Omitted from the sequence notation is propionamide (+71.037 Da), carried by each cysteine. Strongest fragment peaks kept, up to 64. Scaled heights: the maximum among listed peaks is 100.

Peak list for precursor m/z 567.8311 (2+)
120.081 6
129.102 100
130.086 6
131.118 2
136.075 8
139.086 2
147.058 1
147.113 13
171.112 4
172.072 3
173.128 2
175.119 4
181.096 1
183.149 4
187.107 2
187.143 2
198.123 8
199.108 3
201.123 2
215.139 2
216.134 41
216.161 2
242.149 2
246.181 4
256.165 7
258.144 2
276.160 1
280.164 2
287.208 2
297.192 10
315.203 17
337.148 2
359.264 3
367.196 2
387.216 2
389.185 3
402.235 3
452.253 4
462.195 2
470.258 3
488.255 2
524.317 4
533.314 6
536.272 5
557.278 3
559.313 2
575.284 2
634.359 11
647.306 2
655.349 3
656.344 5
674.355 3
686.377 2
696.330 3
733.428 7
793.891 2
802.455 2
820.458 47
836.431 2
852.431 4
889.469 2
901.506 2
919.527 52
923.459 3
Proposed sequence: SKVSVTCLVK
Estimated probability: 99%
Other possibilities: n/a
Mods: only the fixed ones | Molecular formula: C49H91N13O15S | Calculated mass: 1133.6478 Da | Precursor error: -0.2 ppm | Explained intensity: 76% | Bonds covered: 9 of 9 | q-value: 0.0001
Fragment annotation: 147.11: y1+ +K, 246.18: y2+ +V, 359.26: y3+ +L, 533.31: y4+ +C, 634.36: y5+ +T, 733.43: y6+ +V, 820.46: y7+ +S, 919.53: y8+ +V, 524.32: y9++ +K, 216.13: b2+ +SK, 315.20: b3+ +V, 402.24: b4+ +S, 129.10: y1-H2O+, 130.09: y1-NH3+, 802.46: y7-H2O+, 198.12: b2-H2O+, 199.11: b2-NH3+, 297.19: b3-H2O+, 242.15: b5-H2O++, 287.21: a3+, 559.31: precursor-NH3++, 173.13: int. VT-CO, 187.11: int. VS, 201.12: int. VT, 389.19: int. TCL, 488.26: int. VTCL

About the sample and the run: Protein cleavage by trypsin. Fragment spectra were generated by HCD and measured on Orbitrap Exploris 240.